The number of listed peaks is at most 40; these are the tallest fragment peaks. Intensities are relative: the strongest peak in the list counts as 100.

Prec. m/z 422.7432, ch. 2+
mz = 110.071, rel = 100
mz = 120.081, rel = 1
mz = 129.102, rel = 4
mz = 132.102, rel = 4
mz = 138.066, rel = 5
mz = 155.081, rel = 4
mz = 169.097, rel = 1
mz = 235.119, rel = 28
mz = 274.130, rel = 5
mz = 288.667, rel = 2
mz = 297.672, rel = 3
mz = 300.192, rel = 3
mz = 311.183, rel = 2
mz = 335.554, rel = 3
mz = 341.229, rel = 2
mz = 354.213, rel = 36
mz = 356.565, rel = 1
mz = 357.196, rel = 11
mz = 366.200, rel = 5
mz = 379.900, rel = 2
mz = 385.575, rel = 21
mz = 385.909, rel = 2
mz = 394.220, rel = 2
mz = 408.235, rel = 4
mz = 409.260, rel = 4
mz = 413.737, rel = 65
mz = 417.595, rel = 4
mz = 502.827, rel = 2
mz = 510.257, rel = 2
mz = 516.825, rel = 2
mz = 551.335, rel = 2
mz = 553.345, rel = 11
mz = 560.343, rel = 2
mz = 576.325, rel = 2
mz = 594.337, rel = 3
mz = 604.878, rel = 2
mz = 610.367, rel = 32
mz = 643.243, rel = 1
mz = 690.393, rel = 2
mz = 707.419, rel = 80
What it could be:
#1 HPGPRPAL, 99%
Chemical formula: C38H61N13O9
Calculated monoisotopic mass: 843.4715 Da
Mass error: +0.4 ppm
Explained intensity: 84%
Taxon: Homo sapiens
Order taken from the database: P4-R5, P6-A7
Annotated peaks: y1 = 132.10, y3 = 300.19, y5 = 553.35, y6 = 610.37, y7 = 707.42, y7^2+ = 354.21, b2 = 235.12, b7^2+ = 357.20, y7-17 = 690.39, b3-18 = 274.13, p-18^2+ = 413.74, PG internal = 155.08, PA internal = 169.10, GPR internal = 311.18, PGPR internal = 408.24, PGPRPA internal = 576.33, imm(H) = 110.07

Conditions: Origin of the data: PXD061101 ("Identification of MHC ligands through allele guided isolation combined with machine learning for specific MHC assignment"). Sample source (organism): Homo sapiens. Sample details: strain: LP-1; material: cell line MHC class I immunopeptides; extract: 35% acetonitrile C18 elution. These are peptides measured without any protease digest. Fragment spectra were generated by HCD and measured on Q Exactive.